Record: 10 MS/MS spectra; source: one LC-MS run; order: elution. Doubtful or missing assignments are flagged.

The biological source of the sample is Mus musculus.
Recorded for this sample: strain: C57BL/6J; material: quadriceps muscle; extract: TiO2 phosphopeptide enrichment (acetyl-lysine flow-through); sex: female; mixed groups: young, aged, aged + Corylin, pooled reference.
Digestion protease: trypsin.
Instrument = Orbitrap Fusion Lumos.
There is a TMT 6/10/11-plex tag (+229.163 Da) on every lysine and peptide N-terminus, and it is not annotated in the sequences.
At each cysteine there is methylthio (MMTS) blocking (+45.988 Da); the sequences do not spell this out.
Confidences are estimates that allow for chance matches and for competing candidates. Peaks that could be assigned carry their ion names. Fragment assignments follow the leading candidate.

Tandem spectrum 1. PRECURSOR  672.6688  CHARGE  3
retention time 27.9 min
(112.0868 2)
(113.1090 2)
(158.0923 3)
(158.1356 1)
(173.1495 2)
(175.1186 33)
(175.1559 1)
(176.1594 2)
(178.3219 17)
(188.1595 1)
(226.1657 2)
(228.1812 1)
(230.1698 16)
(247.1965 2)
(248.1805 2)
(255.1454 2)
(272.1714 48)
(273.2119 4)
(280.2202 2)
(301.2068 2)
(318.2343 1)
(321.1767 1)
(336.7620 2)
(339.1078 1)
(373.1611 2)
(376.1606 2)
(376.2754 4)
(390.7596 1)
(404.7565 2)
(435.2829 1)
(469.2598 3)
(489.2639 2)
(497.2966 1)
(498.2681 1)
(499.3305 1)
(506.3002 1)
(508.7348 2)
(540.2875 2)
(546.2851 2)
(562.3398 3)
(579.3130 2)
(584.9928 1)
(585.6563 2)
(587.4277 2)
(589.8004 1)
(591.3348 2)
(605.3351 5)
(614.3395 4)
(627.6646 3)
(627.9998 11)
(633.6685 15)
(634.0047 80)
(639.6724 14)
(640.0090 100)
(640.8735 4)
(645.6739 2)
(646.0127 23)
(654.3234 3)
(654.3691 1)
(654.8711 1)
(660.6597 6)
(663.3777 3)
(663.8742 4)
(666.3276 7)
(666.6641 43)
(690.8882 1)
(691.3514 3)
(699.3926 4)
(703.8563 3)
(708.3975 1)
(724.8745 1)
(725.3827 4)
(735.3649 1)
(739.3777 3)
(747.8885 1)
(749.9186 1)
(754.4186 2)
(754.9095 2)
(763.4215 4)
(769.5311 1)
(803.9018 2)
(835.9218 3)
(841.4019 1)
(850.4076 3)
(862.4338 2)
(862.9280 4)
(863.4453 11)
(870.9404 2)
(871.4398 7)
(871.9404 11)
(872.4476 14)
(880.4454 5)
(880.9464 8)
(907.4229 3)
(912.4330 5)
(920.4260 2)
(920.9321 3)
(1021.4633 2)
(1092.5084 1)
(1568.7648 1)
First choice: no reliable match

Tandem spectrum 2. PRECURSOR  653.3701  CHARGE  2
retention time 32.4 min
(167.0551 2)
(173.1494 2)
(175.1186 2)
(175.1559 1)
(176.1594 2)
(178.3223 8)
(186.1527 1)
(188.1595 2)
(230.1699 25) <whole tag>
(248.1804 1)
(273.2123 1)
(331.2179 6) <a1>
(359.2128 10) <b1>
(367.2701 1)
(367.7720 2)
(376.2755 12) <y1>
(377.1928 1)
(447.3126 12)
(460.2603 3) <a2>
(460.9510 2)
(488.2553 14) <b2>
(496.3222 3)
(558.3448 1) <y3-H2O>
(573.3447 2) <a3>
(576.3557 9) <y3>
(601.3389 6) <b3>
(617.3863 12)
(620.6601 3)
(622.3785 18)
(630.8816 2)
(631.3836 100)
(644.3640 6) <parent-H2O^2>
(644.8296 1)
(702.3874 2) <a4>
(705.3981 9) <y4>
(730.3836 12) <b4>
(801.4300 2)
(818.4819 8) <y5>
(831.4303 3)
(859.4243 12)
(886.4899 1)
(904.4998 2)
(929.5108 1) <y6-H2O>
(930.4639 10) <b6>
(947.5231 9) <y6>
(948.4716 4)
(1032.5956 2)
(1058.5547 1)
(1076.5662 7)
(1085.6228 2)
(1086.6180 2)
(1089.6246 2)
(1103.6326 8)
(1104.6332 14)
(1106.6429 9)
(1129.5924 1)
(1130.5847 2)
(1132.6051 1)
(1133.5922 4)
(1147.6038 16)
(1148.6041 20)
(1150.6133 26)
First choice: EELEAEK
Conf.: fair
Also possible: EELEEAK - speculative
The order of two neighbouring residues is in doubt.

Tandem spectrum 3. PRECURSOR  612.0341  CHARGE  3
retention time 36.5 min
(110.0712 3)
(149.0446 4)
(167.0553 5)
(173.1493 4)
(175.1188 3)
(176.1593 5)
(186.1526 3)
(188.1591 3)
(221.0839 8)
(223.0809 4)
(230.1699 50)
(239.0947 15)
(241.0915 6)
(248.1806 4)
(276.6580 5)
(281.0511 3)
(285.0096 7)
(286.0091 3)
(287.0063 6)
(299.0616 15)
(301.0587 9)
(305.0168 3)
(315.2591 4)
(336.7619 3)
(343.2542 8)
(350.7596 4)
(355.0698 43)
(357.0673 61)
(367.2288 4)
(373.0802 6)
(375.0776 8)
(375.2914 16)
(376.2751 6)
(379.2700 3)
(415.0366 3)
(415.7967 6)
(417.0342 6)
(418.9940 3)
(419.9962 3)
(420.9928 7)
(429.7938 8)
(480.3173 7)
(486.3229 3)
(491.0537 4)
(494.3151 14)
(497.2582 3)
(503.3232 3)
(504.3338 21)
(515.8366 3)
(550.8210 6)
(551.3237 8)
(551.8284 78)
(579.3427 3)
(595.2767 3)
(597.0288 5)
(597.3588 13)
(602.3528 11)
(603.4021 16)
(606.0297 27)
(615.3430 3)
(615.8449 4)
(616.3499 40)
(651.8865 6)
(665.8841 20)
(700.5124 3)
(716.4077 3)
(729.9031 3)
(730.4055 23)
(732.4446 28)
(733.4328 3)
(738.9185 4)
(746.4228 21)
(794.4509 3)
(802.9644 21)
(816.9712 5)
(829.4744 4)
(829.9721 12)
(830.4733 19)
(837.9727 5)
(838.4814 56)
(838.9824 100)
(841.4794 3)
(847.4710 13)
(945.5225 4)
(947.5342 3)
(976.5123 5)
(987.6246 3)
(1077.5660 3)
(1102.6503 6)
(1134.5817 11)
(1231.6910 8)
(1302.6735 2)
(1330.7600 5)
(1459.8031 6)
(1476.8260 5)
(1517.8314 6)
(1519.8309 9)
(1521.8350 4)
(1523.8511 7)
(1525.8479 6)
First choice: no confident match

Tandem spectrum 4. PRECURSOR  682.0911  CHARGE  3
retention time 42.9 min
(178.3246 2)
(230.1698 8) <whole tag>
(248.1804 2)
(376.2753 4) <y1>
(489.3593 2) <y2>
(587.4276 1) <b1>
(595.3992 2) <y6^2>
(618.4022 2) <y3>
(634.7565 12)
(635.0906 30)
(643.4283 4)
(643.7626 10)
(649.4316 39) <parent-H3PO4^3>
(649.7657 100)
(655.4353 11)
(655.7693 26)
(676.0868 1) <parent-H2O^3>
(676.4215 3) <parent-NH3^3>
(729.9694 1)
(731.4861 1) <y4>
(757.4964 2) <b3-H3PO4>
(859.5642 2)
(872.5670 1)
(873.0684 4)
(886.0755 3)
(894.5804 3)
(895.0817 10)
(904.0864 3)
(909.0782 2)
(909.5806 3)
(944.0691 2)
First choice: KTS(ph)KTIELK
Conf.: fair
Also possible: KT(ph)SKTIELK - speculative
Too few site-determining ions to place the modification firmly.

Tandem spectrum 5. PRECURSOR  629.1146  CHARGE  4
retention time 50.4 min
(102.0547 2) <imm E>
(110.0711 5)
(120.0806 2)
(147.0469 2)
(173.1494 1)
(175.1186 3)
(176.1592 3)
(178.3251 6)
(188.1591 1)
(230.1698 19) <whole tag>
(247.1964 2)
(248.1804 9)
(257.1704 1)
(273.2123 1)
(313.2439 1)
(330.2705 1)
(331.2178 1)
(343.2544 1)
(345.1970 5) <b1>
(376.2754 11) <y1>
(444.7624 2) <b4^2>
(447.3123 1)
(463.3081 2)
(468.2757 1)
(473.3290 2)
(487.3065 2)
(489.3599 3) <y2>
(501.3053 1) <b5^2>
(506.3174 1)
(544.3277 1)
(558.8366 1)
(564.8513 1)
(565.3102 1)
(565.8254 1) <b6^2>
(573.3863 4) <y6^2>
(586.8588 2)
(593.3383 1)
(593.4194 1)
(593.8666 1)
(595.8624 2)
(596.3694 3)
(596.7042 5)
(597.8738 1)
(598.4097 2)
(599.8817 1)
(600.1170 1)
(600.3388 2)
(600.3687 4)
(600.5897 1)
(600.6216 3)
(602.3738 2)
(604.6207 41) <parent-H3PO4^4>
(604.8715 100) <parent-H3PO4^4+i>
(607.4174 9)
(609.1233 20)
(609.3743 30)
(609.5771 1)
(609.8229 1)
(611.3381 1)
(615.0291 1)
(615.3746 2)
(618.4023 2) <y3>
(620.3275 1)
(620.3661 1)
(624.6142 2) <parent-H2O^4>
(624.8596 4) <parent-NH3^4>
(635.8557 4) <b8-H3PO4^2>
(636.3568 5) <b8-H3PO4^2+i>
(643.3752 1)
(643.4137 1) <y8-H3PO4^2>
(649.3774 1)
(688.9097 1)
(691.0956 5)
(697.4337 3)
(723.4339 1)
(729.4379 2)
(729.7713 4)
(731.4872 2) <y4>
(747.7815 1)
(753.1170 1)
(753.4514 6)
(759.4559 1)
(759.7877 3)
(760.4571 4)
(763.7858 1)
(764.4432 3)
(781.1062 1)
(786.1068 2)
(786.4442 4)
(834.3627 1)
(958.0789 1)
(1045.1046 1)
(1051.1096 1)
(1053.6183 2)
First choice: DGKELEGT(ph)GKLEIK
Conf.: good
Also possible: none close
Modified residues: phosphorylation on T8
Chemical formula: C97[13C]16H194N21[15N]4O35P
Mass error: -1.3 ppm

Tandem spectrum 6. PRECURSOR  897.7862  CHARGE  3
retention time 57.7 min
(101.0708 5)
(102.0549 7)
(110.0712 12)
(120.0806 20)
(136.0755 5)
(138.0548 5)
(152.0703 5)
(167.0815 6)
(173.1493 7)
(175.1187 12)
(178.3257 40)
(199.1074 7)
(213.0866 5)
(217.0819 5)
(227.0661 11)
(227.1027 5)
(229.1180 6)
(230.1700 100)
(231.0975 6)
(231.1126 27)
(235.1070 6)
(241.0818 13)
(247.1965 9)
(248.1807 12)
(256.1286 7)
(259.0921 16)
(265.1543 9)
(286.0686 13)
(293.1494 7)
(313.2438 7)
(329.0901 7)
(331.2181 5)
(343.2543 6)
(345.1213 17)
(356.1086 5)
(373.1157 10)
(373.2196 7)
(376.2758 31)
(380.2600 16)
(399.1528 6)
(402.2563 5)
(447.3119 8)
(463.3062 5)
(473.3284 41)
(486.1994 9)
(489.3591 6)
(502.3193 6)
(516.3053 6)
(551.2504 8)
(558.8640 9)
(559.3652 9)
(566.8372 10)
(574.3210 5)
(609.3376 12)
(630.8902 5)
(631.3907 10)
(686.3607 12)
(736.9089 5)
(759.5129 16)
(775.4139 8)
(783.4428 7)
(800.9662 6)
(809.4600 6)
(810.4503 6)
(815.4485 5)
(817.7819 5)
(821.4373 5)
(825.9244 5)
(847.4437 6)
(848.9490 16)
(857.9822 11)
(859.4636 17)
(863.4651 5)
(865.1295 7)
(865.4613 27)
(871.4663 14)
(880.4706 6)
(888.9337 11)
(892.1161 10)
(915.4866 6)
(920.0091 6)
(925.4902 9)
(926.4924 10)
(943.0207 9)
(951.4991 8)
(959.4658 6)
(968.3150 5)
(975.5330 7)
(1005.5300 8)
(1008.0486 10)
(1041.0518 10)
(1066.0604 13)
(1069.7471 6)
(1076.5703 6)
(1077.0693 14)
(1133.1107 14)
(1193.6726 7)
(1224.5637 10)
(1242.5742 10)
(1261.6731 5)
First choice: no reliable match

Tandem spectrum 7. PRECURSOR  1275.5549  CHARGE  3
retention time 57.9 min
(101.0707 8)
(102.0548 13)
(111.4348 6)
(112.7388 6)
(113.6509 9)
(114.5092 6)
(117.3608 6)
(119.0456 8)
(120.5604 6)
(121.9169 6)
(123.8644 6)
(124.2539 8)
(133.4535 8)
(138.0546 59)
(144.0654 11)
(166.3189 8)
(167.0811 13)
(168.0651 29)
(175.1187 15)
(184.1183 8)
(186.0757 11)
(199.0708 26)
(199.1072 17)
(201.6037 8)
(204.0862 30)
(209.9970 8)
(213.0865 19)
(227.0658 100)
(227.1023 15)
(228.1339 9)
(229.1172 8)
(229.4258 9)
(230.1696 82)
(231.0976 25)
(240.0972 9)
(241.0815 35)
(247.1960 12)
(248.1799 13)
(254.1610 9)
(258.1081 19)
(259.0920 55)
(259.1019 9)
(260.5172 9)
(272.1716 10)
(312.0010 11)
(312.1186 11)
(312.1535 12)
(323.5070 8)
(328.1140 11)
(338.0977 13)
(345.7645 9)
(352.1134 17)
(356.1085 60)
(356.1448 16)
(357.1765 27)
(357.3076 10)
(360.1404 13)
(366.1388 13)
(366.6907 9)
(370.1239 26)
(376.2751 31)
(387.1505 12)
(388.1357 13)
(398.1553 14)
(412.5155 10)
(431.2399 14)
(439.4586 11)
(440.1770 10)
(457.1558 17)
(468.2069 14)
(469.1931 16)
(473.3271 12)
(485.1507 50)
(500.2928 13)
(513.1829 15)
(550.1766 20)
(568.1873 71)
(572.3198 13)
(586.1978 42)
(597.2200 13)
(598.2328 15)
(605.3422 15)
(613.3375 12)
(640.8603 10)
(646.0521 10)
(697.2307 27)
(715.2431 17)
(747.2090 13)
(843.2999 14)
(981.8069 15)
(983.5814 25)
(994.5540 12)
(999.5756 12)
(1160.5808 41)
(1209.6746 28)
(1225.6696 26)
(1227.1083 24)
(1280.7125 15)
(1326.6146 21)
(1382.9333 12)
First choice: not identified

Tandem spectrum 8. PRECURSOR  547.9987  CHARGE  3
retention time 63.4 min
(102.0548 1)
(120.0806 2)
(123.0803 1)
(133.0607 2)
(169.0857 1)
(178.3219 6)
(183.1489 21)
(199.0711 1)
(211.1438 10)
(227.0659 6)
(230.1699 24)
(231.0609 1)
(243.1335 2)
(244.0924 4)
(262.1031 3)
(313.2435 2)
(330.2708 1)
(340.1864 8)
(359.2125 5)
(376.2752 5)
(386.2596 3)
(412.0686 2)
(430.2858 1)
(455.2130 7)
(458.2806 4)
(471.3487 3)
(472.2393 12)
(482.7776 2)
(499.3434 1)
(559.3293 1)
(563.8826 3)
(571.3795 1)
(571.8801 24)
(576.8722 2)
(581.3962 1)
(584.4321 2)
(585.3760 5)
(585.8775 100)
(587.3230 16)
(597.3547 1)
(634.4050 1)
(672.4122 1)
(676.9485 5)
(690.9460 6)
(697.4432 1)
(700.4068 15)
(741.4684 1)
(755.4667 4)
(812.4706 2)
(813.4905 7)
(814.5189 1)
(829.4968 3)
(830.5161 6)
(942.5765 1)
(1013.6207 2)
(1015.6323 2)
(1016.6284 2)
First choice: no confident match

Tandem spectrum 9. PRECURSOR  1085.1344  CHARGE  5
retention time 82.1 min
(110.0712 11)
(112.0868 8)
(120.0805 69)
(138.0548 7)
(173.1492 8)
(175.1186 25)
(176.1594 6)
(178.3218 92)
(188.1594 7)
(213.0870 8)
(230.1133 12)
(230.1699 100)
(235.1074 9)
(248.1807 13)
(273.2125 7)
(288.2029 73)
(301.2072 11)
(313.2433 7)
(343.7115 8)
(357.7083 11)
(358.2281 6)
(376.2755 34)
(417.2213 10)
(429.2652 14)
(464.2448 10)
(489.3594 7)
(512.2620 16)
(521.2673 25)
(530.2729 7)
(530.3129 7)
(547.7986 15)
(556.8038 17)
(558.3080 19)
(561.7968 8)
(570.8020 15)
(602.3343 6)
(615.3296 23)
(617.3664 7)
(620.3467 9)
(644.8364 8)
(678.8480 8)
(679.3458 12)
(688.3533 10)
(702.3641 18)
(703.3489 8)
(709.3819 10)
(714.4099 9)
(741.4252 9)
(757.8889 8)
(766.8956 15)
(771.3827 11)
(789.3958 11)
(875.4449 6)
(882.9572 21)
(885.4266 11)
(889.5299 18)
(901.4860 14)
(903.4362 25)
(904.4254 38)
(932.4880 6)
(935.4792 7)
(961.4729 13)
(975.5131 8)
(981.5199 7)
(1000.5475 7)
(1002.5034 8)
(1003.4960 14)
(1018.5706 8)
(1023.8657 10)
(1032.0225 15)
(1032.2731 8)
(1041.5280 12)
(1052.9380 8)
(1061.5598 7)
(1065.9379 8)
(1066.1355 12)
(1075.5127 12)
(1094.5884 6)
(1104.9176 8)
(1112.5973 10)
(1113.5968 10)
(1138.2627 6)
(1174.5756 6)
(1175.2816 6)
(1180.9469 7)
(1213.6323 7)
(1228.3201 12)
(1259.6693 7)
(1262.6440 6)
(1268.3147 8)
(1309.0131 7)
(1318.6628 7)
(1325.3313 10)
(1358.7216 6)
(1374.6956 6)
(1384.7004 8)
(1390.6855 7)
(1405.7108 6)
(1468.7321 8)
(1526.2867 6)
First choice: unassigned

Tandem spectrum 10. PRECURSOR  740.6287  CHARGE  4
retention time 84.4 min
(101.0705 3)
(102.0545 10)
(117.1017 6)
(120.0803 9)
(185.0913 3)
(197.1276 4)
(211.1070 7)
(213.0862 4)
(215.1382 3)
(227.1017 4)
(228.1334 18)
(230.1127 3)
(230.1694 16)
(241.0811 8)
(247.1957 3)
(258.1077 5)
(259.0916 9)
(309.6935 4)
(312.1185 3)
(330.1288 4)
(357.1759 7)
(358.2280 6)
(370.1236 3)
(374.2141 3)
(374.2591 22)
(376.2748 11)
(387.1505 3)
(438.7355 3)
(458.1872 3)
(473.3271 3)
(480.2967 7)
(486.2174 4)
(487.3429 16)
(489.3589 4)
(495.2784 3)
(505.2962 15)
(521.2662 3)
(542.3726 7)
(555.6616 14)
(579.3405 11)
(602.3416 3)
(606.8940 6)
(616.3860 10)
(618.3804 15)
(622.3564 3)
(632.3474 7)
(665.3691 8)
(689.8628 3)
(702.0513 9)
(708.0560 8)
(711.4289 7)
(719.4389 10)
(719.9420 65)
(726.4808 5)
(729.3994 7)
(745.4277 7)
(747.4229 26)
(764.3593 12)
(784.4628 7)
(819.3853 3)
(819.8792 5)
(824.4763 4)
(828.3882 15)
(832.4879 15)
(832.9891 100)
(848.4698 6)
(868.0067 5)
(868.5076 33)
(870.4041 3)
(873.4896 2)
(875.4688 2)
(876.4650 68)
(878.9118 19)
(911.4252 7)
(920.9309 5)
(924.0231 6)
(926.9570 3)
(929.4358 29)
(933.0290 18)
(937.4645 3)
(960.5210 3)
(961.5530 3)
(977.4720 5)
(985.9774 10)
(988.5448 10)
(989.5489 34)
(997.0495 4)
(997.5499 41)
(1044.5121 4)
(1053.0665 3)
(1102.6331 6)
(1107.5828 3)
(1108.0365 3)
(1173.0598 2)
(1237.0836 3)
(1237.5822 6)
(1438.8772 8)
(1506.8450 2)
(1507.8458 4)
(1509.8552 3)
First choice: no confident match
A peptide near this m/z would explain some peaks: QFLEELLTTQCDRFSQEEIK (4+, m/z 741.13): y1 376.2748, y2 489.3589, b2 505.2962, b3 618.3804, b4 747.4229, b5 876.4650, b6 989.5489, b7 1102.6331